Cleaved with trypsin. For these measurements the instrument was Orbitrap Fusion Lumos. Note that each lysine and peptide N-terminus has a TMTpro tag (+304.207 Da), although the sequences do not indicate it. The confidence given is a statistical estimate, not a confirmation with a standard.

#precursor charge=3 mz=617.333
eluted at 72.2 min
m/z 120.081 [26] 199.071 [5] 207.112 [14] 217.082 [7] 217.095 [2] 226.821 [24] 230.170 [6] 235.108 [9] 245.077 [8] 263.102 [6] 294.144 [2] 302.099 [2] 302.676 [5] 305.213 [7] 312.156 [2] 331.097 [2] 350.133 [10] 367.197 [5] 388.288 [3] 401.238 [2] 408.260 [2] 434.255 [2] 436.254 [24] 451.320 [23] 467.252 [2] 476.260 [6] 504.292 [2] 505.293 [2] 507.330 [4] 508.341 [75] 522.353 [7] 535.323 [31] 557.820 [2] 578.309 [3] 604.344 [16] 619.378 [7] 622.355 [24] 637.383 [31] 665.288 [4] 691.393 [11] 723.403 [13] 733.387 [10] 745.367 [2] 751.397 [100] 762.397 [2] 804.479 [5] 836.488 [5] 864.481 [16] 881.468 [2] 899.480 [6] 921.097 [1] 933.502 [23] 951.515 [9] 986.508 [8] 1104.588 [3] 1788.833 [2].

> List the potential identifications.
MVSEISFDEGK 99%

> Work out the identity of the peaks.
ion	m/z
y(1) +K	451.32
y(2) +G	508.34
y(3) +E	637.38
y(5) +FD	899.48
y(6) +S	986.51
b(1) +M	436.25
b(2) +V	535.32
b(3) +S	622.36
b(4) +E	751.40
b(5) +I	864.48
b(6) +S	951.52
y(3)-H2O	619.38
y(5)-H2O	881.47
b(3)-H2O	604.34
b(4)-H2O	733.39
b(6)-H2O	933.50
a(1)	408.26
a(2)	507.33
a(4)	723.40
a(5)	836.49
int SE-H2O	199.07
int SF-CO	207.11
int SE	217.08
int SF-H2O	217.10
int SF	235.11
int DE	245.08
int FD	263.10
int DEG	302.10
int SFD	350.13
imm F	120.08
whole tag	305.21
Probably mixed in: ESGIIQGDLIAK/3 at m/z 618.04, with y(2) 522.35, b(3) 578.31, b(4) 691.39, b(5) 804.48, b(8) 1104.59